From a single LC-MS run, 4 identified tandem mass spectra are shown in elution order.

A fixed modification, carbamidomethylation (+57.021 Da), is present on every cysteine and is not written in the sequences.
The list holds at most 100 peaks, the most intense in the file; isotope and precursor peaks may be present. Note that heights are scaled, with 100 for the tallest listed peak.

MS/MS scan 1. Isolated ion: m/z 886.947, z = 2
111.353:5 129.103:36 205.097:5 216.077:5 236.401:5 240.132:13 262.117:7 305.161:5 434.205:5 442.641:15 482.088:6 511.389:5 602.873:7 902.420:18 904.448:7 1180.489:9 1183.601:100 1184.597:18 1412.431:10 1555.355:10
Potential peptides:
1. GFGAEKPIAPNTTEANR [0.90]
Chemical formula: C76H121N23O26
Matched intensity: 51%
Stretches of unproven order: G1-F2, A4-A9, P10-T12, T13-R17
Identified fragments:
902.420 y8
205.097 b2
262.117 b3
1183.601 b12
1184.597 b12 13C

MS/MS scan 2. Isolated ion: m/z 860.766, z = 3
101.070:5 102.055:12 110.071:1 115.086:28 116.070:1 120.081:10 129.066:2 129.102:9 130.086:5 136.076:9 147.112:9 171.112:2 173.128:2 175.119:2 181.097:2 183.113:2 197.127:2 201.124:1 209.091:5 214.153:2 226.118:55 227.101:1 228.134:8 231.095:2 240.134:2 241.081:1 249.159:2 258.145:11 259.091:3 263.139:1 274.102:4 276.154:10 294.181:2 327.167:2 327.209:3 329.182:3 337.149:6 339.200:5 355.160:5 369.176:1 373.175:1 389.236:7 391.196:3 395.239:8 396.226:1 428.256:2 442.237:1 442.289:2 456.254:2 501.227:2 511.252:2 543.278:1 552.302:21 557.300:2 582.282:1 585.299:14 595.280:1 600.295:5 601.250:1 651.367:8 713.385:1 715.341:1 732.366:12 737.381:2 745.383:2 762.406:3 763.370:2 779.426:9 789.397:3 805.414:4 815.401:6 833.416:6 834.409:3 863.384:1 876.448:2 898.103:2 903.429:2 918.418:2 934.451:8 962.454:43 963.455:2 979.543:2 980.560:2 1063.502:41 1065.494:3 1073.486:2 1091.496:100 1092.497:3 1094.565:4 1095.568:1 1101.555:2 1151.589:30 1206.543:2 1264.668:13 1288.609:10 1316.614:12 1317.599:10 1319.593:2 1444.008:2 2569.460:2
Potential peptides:
1. VAREEFTEEPQIGDTVQVYIEK [0.99]
Chemical formula: C114H178N28O40
Matched intensity: 81%
Stretches of unproven order: V1-A2, P10-Q11, T15-V16
Identified fragments:
147.112 y1
276.154 y2
389.236 y3
552.302 y4
651.367 y5
779.426 y6
979.543 y8
1094.565 y9
1151.589 y10
1264.668 y11
745.383 y13++
171.112 b2
327.209 b3
456.254 b4
585.299 b5
732.366 b6
833.416 b7
962.454 b8
1091.496 b9
1316.614 b11
715.341 b12++
129.102 y1-H2O
130.086 y1-NH3
258.145 y2-H2O
762.406 y6-NH3
815.401 b7-H2O
1073.486 b9-H2O
557.300 a5
805.414 a7
1063.502 a9
1288.609 a11
173.128 internal TV-CO
183.113 internal TV-H2O
201.124 internal TV
209.091 internal EP-H2O
226.118 internal PQ
227.101 internal EP
228.134 internal VQ
231.095 internal TE
241.081 internal EE-H2O
259.091 internal EE
263.139 internal VY
274.102 internal GDT
329.182 internal TVQ
337.149 internal EPQ-H2O
339.200 internal PQI
355.160 internal EPQ
391.196 internal QVY
396.226 internal PQIG
511.252 internal PQIGD
101.070 imm(Q)
102.055 imm(E)
120.081 imm(F)
136.076 imm(Y)
963.455 b8 13C
1092.497 b9 13C
1095.568 y9 13C

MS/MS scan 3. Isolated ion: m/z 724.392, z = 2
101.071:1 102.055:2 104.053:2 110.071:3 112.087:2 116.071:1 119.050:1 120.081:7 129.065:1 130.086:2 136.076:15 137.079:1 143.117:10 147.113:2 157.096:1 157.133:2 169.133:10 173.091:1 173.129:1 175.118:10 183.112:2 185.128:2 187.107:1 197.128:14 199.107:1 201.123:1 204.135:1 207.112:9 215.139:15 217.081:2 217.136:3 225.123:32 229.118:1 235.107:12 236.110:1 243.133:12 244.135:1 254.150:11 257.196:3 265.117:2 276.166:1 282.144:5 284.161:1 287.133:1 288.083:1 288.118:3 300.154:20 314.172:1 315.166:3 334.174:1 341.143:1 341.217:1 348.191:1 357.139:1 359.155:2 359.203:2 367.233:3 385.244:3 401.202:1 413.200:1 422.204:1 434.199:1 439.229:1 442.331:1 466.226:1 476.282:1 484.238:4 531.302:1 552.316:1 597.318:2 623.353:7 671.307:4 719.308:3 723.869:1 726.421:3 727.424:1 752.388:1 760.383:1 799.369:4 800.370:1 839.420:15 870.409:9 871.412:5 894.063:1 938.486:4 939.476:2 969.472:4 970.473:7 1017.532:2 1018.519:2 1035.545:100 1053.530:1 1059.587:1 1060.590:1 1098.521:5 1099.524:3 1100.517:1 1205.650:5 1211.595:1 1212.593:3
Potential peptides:
1. ELGIPVSEAIYTR [0.99]
Chemical formula: C65H106N16O21
Matched intensity: 66%
Stretches of unproven order: E1-L2
Identified fragments:
175.118 y1
276.166 y2
439.229 y3
552.316 y4
623.353 y5
752.388 y6
839.420 y7
938.486 y8
1035.545 y9
1205.650 y11
243.133 b2
300.154 b3
422.204 y3-NH3
1017.532 y9-H2O
1018.519 y9-NH3
225.123 b2-H2O
282.144 b3-H2O
102.055 a1
215.139 a2
157.133 internal AI-CO
169.133 internal PV-CO
185.128 internal AI
187.107 internal VS
197.128 internal PV
217.081 internal SE
265.117 internal YT
284.161 internal PVS
288.118 internal SEA
314.172 internal EAI
367.233 internal GIPV
401.202 internal SEAI
413.200 internal PVSE
484.238 internal PVSEA
112.087 imm(R-NH3)
136.076 imm(Y)
137.079 imm(Y) 13C
244.135 b2 13C
Likely interfering peptide: YALEVAQGYFER (2+), giving b2 235.107, b3 348.191, y6 799.369, y7 870.409, y8 969.472, y9 1098.521, y10 1211.595

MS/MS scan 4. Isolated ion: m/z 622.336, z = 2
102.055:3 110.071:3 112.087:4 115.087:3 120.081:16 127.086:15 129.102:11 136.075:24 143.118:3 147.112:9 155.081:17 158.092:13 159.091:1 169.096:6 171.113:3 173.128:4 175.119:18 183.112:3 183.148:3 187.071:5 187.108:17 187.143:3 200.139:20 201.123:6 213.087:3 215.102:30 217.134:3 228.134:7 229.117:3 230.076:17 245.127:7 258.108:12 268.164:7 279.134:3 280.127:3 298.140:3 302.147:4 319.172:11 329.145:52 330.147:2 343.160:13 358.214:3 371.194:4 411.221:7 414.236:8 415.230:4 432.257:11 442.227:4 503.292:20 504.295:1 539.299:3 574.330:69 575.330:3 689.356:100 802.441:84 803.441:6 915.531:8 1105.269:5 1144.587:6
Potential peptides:
1. VDNLLDAALGSR [0.99]
Chemical formula: C52H90N16O19
Matched intensity: 78%
Stretches of unproven order: G10-S11
Identified fragments:
175.119 y1
319.172 y3
432.257 y4
503.292 y5
574.330 y6
689.356 y7
802.441 y8
915.531 y9
1144.587 y11
215.102 b2
329.145 b3
442.227 b4
158.092 y1-NH3
245.127 y2-NH3
302.147 y3-NH3
415.230 y4-NH3
187.108 a2
414.236 a4
143.118 internal LG-CO
171.113 internal LG
187.071 internal DA
200.139 internal NL-CO
201.123 internal LD-CO
228.134 internal NL
229.117 internal LD
230.076 internal DN
258.108 internal DAA
343.160 internal DNL
371.194 internal LDAA
112.087 imm(R-NH3)
330.147 b3 13C
504.295 y5 13C
575.330 y6 13C
803.441 y8 13C

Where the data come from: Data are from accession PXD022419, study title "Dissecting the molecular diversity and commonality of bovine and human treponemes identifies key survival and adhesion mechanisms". Sample conditions: material: cell pellet. Peptides were produced with trypsin as the protease. Recorded on Q Exactive.